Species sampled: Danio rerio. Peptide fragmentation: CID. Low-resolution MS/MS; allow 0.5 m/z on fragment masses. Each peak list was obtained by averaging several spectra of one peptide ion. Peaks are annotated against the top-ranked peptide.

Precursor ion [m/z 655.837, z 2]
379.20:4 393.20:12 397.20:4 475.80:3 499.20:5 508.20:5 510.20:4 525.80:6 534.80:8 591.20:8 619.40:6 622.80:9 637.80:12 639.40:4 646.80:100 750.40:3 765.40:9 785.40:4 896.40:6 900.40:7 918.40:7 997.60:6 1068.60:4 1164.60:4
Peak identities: y3 = 393.20 | b4-H2O = 397.20 | y8++ = 499.20 | y4 = 508.20 | y9-H2O++ = 525.80 | y9++ = 534.80 | y10++ = 591.20 | y5-H2O = 619.40 | p-H2O++ = 646.80 | y6 = 765.40 | b7-H2O = 785.40 | y7 = 896.40 | b8-H2O = 900.40 | b8 = 918.40 | y8 = 997.60 | y9 = 1068.60
Leading candidate: ELATMKEDFVK
How sure: 99%
PTMs: none | Calculated mass: 1309.6588 Da | Explained intensity: 82% | Order taken from the database: K6-E7, F9-K11